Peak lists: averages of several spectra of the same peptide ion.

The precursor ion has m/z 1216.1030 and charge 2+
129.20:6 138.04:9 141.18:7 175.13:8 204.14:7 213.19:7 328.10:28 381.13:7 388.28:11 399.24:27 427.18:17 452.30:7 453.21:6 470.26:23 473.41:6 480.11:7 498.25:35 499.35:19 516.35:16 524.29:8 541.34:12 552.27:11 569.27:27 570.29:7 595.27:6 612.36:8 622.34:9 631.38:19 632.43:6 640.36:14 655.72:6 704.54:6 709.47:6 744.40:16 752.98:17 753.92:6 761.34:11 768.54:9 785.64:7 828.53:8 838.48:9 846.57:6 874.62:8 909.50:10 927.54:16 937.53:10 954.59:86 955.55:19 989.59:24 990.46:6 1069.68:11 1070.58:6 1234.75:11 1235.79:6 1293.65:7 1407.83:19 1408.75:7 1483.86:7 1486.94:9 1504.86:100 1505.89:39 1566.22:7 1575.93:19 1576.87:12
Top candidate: APDDVAASEAPPQLDPIIDQGPSK
Certainty: 99%
Modifications: none | Theoretical neutral mass: 2430.1914 Da
Annotation:
ion	m/z
y1-H2O	129.20
a2	141.18
b4-H2O	381.13
y4	388.28
b4	399.24
a5	470.26
b5	498.25
y5	516.35
a6	541.34
b6-NH3	552.27
b6	569.27
b6 13C	570.29
a7	612.36
b7-H2O	622.34
y6	631.38
y6 13C	632.43
b7	640.36
y13²⁺	704.54
b8-H2O	709.47
y7	744.40
y14²⁺	752.98
a9	828.53
b9-H2O	838.48
b10-H2O	909.50
b10	927.54
y9-NH3	937.53
y9	954.59
y9 13C	955.55
y10	1069.68
y10 13C	1070.58
y12-NH3	1293.65
y13	1407.83
y13 13C	1408.75
y14-H2O	1486.94
y14	1504.86
y14 13C	1505.89
y15	1575.93
y15 13C	1576.87

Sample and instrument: Material from Zea mays was analysed. Fragmentation used: HCD. Expect fragment mass errors of up to 0.5 m/z.